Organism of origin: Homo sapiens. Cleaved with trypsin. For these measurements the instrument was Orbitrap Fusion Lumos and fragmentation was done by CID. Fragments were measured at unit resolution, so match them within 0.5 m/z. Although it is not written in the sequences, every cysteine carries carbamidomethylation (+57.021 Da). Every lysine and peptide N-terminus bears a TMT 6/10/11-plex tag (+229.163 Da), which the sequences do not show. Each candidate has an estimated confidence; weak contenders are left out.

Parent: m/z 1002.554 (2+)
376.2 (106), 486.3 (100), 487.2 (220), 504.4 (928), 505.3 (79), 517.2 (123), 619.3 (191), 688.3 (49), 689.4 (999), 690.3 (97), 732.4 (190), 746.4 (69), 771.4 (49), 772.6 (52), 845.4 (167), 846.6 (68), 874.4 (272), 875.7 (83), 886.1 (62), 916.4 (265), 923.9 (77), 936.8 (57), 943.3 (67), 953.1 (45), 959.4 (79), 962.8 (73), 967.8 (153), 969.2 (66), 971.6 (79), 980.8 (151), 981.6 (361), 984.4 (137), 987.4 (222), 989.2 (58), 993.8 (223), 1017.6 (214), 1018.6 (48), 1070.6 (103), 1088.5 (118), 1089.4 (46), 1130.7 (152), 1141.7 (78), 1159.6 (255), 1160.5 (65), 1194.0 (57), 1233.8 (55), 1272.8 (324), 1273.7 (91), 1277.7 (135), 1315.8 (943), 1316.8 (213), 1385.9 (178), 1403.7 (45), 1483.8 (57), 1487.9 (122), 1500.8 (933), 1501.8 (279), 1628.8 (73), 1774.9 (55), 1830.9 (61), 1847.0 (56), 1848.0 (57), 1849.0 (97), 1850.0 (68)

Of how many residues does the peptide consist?
Number of residues: 15.

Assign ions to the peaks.
376.2 (y1) | 486.3 (y2-H2O) | 487.2 (y2-NH3) | 504.4 (y2) | 505.3 (y2 iso1) | 517.2 (b3) | 619.3 (y3) | 689.4 (b5) | 690.3 (b5 iso1) | 732.4 (y4) | 746.4 (b6) | 845.4 (y5) | 846.6 (y5 iso1) | 874.4 (b7) | 916.4 (y6) | 959.4 (a8) | 987.4 (b8) | 993.8 (p-H2O++) | 1017.6 (y7) | 1018.6 (y7 iso1) | 1070.6 (b9-H2O) | 1088.5 (b9) | 1089.4 (b9 iso1) | 1130.7 (y8) | 1141.7 (b10-H2O) | 1159.6 (b10) | 1160.5 (b10 iso1) | 1272.8 (b11) | 1273.7 (b11 iso1) | 1315.8 (y10) | 1316.8 (y10 iso1) | 1385.9 (b12) | 1483.8 (b13-NH3) | 1487.9 (y12) | 1500.8 (b13) | 1501.8 (b13 iso1) | 1628.8 (b14)

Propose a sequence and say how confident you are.
GTEGDGQITAILDQK - very high

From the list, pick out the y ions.
y1, y2, y3, y4, y5, y6, y7, y8, y10 and y12.

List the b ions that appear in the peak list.
b3, b5, b6, b7, b8, b9, b10, b11, b12, b13 and b14.

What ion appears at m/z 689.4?
The peak at m/z 689.4 comes from b5, that is, the first 5 residues (GTEGD), charge 1+.